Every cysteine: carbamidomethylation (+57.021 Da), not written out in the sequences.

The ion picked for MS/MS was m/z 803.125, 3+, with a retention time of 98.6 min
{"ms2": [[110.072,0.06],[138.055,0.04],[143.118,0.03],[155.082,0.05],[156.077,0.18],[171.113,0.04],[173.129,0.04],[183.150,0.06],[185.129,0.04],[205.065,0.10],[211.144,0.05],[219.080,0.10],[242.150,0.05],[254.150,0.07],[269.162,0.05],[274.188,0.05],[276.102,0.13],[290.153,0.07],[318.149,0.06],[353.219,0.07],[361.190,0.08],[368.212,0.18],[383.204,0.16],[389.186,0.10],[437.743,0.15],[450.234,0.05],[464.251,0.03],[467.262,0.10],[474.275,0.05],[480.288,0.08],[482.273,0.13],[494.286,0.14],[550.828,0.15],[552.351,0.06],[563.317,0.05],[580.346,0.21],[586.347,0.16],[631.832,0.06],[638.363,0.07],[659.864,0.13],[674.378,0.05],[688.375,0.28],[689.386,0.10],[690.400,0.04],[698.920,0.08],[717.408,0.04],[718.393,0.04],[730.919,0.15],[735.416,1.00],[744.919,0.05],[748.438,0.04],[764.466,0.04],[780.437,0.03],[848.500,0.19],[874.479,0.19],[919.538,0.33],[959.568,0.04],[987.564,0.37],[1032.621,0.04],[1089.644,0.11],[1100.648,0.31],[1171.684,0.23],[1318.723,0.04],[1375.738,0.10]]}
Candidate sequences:
1) PLLDHLNALLAM(+15.99)GIALPGVVNLH (99%)
Modified residues: oxidation on M12 | Calculated mass: 2406.3457 Da | Protein: BPI fold-containing family B member 2 (BPIFB2, Q8N4F0) | Residues: 413-435 | Residues whose order the peaks leave open: P1-L2, L3-A8, G18-V19
Fragment assignments: y7 735.42, b9 987.56, y9 919.54, b10 1100.65, b13++ 688.38, b11 1171.68, int PGVVNL 580.35, b8 874.48, y8 848.50, y7++ 368.21, y1 156.08, b11++ 586.35, y3 383.20, b10++ 550.83, b8++ 437.74, b9++ 494.29, int AM(+15.99)G 276.10, b12++ 659.86, y4 482.27, y11 1089.64, int AM(+15.99) 219.08, int PGVVN 467.26, b13 1375.74, int LAM(+15.99)G 389.19, int M(+15.99)G 205.07, y6 638.36, int PGV 254.15, int PGVV 353.22, int M(+15.99)GI 318.15, a2 183.15, immonium H 110.07, int GIA 242.15, b14++ 744.92, y2 269.16, int PG 155.08, b2 211.14, y7-NH3 718.39, int AL 185.13, y10 1032.62, a9 959.57, b12 1318.72, int GI 171.11, int GI-CO 143.12, b15++ 780.44

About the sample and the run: Sample species: Homo sapiens. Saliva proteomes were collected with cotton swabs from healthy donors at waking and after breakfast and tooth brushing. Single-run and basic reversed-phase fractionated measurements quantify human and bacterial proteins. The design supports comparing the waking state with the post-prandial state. Conditions of this sample: material: saliva; clinical group: healthy; fraction: 6. Peptides were fragmented with HCD.